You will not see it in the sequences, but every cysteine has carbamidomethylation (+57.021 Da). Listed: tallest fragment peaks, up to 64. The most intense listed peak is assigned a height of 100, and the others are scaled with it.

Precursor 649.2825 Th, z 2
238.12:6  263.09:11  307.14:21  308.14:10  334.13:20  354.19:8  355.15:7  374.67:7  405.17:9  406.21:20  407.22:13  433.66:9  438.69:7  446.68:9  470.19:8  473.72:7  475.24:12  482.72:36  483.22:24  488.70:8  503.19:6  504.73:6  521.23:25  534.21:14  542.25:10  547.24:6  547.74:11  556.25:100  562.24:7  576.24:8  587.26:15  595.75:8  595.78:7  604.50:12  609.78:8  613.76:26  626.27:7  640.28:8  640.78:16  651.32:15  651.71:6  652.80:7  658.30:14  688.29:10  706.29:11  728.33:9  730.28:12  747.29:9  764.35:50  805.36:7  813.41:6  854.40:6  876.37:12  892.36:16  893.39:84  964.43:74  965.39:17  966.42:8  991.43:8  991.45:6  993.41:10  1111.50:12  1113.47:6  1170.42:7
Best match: ADFAEDKDVCK
Reliability: secure, 99%
Mods: only the fixed ones | Elemental formula: C54H84N14O21S | Calculated monoisotopic mass: 1296.5656 Da | Precursor mass error: -11.7 ppm | Matched intensity: 61% | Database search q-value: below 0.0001 | Measured neutral mass: 1296.550 Da | Residues the ladder does not order: D6-K7
Peak labels:
307.14: y2+
334.13: b3+
405.17: b4+
406.21: y3+
438.69: y7-NH3++
446.68: b8++
473.72: y8-H2O++
482.72: y8++
521.23: y4+
534.21: b5+
547.24: y9-H2O++
547.74: y9-NH3++
556.25: y9++
576.24: b10++
613.76: y10++
640.28: precursor-H2O++
640.78: precursor-NH3++
764.35: y6+
876.37: y7-NH3+
892.36: b8+
893.39: y7+
964.43: y8+
991.43: b9+
1111.50: y9+

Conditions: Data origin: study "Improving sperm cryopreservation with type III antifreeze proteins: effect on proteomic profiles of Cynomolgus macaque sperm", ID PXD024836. The sample: organism: Macaca fascicularis; material: sperm. Digested with trypsin. These spectra were measured on timsTOF Pro.